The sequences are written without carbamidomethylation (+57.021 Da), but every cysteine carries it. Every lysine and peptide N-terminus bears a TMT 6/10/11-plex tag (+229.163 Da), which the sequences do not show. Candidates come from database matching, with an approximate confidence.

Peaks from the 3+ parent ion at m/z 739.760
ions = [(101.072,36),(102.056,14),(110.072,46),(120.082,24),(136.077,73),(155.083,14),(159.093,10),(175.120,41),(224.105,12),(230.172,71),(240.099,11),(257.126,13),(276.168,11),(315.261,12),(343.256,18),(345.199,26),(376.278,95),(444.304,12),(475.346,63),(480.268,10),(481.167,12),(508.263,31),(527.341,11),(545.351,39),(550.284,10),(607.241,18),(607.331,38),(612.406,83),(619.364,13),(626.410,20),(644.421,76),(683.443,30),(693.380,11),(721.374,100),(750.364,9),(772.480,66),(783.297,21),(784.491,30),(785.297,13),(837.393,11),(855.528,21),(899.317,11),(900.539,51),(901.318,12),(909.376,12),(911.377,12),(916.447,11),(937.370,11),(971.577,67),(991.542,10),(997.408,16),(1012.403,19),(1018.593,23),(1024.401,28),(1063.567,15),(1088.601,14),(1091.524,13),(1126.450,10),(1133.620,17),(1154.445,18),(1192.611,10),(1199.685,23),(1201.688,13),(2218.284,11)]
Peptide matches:
1) ITTVQQAIDYATAHVK [0.99]
Modified residues: only the fixed ones; Molecular formula: C94[13C]8H167N23[15N]2O29; Theoretical neutral mass: 2216.2571 Da; Matched intensity: 59%; Backbone bonds with an ion: 15 of 15; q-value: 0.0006; Taxon: Cupriavidus necator; Order not shown by the fragments: none
Peak assignments: 101.072 imm(Q), 110.072 imm(H), 136.077 imm(Y), 230.172 tag ion, 257.126 int. QQ, 315.261 a1, 343.256 b1, 376.278 y1, 444.304 b2, 475.346 y2, 527.341 b3-H2O, 545.351 b3, 612.406 y3, 626.410 b4-H2O, 644.421 b4, 683.443 y4, 772.480 b5, 784.491 y5, 855.528 y6, 900.539 b6, 971.577 b7, 1018.593 y7, 1133.620 y8, 1199.685 b9

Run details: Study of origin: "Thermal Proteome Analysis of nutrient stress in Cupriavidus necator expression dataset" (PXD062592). Origin (species): Cupriavidus necator H16. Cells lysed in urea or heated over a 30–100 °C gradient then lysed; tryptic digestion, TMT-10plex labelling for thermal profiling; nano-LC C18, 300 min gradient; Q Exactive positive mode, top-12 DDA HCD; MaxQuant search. Sample conditions: strain: H16; material: cells. Proteolysis was carried out with trypsin. For these measurements the instrument was Q Exactive. Fragment m/z values are singly charged equivalents where a charge could be assigned, and as recorded otherwise.